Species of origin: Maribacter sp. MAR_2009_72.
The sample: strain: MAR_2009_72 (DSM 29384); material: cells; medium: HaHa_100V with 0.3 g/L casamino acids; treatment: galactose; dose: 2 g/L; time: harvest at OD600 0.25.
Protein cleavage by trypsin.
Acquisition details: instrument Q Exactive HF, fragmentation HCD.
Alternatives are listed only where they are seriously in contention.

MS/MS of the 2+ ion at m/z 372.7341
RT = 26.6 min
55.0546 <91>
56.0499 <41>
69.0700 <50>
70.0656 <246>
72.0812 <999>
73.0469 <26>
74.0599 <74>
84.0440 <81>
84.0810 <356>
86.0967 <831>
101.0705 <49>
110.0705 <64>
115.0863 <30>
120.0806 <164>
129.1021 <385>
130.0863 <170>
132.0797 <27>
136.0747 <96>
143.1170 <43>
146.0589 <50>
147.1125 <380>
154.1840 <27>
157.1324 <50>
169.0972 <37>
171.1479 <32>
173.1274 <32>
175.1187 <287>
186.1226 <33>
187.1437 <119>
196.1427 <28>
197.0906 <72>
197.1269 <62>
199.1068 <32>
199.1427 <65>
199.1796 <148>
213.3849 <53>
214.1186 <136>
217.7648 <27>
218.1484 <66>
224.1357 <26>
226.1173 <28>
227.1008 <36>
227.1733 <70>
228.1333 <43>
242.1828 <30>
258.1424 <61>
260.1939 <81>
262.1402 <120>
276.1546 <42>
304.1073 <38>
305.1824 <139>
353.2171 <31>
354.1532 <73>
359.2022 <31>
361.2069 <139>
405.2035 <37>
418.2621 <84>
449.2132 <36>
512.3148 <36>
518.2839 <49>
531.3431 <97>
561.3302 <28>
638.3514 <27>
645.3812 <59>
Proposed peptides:
1. VNLISAK 98%
Elemental formula: C33H61N9O10; Calculated monoisotopic mass: 743.4541 Da; Precursor mass error: -0.7 ppm; Backbone bonds with an ion: 6 of 6; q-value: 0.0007; Neutral mass: 743.454 Da
What each peak is: imm. V = 72.0812; imm. K-NH3 = 84.0810; imm. L/I = 86.0967; y1-H2O = 129.1021; y1-NH3 = 130.0863; y1 = 147.1125; a2 = 186.1226; b2-NH3 = 197.0906; LI-CO internal = 199.1796; b2 = 214.1186; y2 = 218.1484; LI internal = 227.1733; NL internal = 228.1333; y3 = 305.1824; y4 = 418.2621; y5 = 531.3431; y6 = 645.3812